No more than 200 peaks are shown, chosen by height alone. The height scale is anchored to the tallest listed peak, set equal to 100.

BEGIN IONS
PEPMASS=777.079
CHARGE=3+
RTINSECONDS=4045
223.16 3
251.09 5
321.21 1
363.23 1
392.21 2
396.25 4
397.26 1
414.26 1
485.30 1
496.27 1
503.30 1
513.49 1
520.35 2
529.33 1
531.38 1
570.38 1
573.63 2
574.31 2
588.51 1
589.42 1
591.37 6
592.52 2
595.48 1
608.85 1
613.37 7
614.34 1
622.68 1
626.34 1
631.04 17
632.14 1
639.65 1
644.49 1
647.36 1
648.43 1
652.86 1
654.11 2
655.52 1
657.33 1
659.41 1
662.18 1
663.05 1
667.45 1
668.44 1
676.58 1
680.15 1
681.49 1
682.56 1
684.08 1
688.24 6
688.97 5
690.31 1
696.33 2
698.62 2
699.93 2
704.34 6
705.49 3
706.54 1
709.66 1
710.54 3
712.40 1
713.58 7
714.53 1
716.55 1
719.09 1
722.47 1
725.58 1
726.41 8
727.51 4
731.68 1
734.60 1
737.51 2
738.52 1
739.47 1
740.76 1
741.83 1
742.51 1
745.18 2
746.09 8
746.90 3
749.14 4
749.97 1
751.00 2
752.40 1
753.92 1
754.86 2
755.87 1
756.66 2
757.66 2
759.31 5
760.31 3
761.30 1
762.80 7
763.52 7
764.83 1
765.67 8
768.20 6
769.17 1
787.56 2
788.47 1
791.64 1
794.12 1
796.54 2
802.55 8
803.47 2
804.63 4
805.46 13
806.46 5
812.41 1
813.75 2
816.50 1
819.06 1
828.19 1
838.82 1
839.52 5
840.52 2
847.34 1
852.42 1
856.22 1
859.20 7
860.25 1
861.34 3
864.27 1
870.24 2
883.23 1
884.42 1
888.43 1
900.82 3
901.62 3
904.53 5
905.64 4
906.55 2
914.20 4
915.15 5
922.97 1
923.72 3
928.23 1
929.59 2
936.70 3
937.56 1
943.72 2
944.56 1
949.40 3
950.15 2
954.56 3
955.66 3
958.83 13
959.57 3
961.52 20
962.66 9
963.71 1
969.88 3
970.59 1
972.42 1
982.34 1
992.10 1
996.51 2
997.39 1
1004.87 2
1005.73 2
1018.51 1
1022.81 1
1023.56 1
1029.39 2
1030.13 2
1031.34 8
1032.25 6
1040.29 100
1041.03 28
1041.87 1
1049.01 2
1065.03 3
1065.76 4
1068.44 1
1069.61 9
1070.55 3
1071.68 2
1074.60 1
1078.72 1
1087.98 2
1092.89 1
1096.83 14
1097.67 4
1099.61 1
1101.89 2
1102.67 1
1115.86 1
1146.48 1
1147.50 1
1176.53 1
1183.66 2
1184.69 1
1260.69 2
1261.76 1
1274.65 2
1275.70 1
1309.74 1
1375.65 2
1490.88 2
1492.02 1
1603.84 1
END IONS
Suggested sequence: HIYAQIIDDNK(cam)GVTLAQASSK, probability 90%
Calculated monoisotopic mass: 2328.2074 Da
Explained intensity: 48%
Backbone bonds with an ion: 15 of 20
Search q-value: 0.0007
Protein: Large ribosomal subunit protein uL18 (rplR, A6QJ76)
Position in protein: 39-59
Taxon: Staphylococcus aureus
Stretches of unproven order: A4-Q5, T14-L15, A18-K21
Fragment assignments:
392.21 y4+
520.35 y5+
591.37 y6+
805.46 y8+
904.53 y9+
961.52 y10+
631.04 y12++
1490.88 y14+
746.09 y14++
802.55 y15++
859.20 y16++
958.83 y18++
1040.29 y19++
1096.83 y20++
251.09 b2+
613.37 b5+
726.41 b6+
839.52 b7+
954.56 b8+
1069.61 b9+
1183.66 b10+
713.58 b12++
396.25 b3-H2O+
223.16 a2+
397.26 b3-H2O+ isotope
592.52 y6+ isotope
614.34 b5+ isotope
727.51 b6+ isotope
806.46 y8+ isotope
840.52 b7+ isotope
962.66 y10+ isotope
1070.55 b9+ isotope
1184.69 b10+ isotope
1492.02 y14+ isotope

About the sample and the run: Species: Staphylococcus aureus subsp. aureus str. Newman. Experimental condition: strain: Newman; material: cells; medium: chemically defined medium without methionine; treatment: methionine addition after methionine deprivation; dose: 10 mM methionine; time: 60 min after methionine addition; method: Orbitrap Elite, label-free. Protein digestion was performed with trypsin. Ion dissociation was performed by CID. Low-resolution MS/MS; allow 0.5 m/z on fragment masses.